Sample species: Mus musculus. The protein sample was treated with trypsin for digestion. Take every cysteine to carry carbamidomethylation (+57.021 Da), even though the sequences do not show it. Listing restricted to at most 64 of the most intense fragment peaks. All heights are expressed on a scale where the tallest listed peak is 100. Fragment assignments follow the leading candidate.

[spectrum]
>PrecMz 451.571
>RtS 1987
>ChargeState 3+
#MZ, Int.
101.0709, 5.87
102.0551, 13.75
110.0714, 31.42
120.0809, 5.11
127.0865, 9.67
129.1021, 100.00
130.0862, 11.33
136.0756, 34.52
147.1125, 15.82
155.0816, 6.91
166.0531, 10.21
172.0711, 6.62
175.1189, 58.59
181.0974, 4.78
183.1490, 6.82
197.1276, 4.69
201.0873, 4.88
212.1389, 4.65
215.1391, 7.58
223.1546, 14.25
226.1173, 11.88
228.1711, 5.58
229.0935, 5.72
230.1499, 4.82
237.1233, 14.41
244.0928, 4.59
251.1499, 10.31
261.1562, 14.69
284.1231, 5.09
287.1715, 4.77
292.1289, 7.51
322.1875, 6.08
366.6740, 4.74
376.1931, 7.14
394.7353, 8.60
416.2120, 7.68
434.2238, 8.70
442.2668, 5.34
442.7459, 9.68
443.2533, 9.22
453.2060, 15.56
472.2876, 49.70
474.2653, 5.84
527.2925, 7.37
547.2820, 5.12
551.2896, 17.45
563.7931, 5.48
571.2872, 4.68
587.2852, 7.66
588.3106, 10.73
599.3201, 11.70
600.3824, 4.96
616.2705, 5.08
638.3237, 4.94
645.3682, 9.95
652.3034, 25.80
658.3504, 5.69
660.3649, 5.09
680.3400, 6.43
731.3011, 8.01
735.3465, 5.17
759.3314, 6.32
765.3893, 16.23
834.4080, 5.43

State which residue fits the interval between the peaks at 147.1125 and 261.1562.
Peak-to-peak difference 114.0437; matches asparagine (N), residue mass 114.0429.

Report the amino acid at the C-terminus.
Lysine (K).

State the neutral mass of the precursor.
Neutral mass: 1351.691 Da; formula: (m/z − 1.00728) × 3.

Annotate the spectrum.
m/z 147.1125: y1
m/z 261.1562: y2
m/z 474.2653: y4
m/z 588.3106: y5
m/z 735.3465: y6
m/z 834.4080: y7
m/z 228.1711: b2
m/z 765.3893: b6
m/z 129.1021: y1-H2O
m/z 130.0862: y1-NH3
m/z 571.2872: y5-NH3
m/z 101.0709: imm(Q)
m/z 136.0756: imm(Y)

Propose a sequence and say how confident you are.
VKYQVM[Oxidation]NNVNK (confident)

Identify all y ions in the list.
y1, y2, y4, y5, y6 and y7.

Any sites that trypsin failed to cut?
Yes, 1; the enzyme did not cut after K2.

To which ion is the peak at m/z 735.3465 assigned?
Assignment for m/z 735.3465: y6, i.e. the last 6 residues (MNNVNK), charge 1+.

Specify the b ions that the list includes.
b2 and b6.